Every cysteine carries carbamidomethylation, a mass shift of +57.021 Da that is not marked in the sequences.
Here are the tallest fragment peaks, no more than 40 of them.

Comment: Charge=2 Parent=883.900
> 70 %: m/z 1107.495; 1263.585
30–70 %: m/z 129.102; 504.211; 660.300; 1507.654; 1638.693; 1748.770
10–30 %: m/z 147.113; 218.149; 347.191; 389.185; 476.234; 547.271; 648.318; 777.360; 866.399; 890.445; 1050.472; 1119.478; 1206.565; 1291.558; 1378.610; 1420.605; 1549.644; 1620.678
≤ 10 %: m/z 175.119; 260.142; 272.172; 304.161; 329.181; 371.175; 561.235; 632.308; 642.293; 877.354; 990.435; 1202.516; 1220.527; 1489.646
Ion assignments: y(1) = 147.113, y(2) = 218.149, y(3) = 347.191, y(4) = 476.234, y(5) = 547.271, y(6) = 648.318, y(7) = 777.360, y(8) = 890.445, y(9) = 1050.472, y(10) = 1107.495, y(11) = 1206.565, y(12) = 1263.585, y(13) = 1378.610, y(14) = 1507.654, y(15) = 1638.693, b(2) = 260.142, b(3) = 389.185, b(4) = 504.211, b(5) = 561.235, b(6) = 660.300, b(8) = 877.354, b(9) = 990.435, b(10) = 1119.478, b(11) = 1220.527, b(12) = 1291.558, b(13) = 1420.605, b(14) = 1549.644, b(15) = 1620.678, y(1)-H2O = 129.102, y(3)-H2O = 329.181, y(14)-H2O = 1489.646, b(3)-H2O = 371.175, b(6)-H2O = 642.293, b(11)-H2O = 1202.516, a(6) = 632.308
Putative peptide: KMEDGVGCLETAEEAK (confident, 99%)
PTMs: only the fixed ones | Chemical formula: C71H119N19O29S2 | Species: Mus musculus

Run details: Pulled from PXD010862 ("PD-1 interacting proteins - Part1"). Sample from Mus musculus. Digestion protease: trypsin. The measurements were made on Orbitrap Fusion Lumos. Peaks come from MaxQuant's processed lists, in which most multiply charged fragments are given as 1+.